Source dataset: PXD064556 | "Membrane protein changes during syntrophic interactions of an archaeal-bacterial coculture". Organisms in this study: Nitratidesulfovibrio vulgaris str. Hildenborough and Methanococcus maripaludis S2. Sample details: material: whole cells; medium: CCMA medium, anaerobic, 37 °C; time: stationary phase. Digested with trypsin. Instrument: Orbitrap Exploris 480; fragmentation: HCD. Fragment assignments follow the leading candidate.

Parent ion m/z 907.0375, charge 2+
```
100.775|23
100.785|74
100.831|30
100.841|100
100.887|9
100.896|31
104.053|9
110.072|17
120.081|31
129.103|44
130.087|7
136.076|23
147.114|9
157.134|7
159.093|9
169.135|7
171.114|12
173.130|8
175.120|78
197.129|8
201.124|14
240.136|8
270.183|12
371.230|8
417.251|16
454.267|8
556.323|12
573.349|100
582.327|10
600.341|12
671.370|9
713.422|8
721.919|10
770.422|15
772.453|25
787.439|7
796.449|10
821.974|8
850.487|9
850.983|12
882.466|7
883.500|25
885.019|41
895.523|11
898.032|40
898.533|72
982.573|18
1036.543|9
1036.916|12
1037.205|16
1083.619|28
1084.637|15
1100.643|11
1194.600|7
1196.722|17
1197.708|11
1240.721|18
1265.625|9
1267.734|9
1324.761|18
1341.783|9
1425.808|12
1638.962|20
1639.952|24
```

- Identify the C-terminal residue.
  Arginine, R.

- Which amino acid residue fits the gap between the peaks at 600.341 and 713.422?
  The interval measures 113.081 and matches leucine or isoleucine (L/I), residue mass 113.084.

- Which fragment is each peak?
  175.120 y_1, 417.251 y_3, 573.349 y_4, 787.439 y_6, 1100.643 y_9, 1341.783 y_12, 721.919 y_13^2+, 772.453 y_14^2+, 821.974 y_15^2+, 850.487 y_16^2+, 171.114 b_2, 270.183 b_3, 371.230 b_4, 600.341 b_7, 713.422 b_8, 1240.721 b_13, 1638.962 b_16, 556.323 y_4-NH3, 770.422 y_6-NH3, 883.500 y_7-NH3, 982.573 y_8-NH3, 1083.619 y_9-NH3, 1196.722 y_10-NH3, 1267.734 y_11-NH3, 1324.761 y_12-NH3, 1425.808 y_13-NH3, 454.267 b_5-H2O, 582.327 b_7-H2O, 796.449 b_9-H2O, 895.523 b_10-H2O, 898.032 precursor-H2O^2+, 898.533 precursor-NH3^2+, 173.130 int(VT-CO), 201.124 int(VT), 850.983 y_16^2+ iso1, 1639.952 b_16 iso1

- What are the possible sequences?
  LGVTTGALTVLVDRLER
ID confidence: confident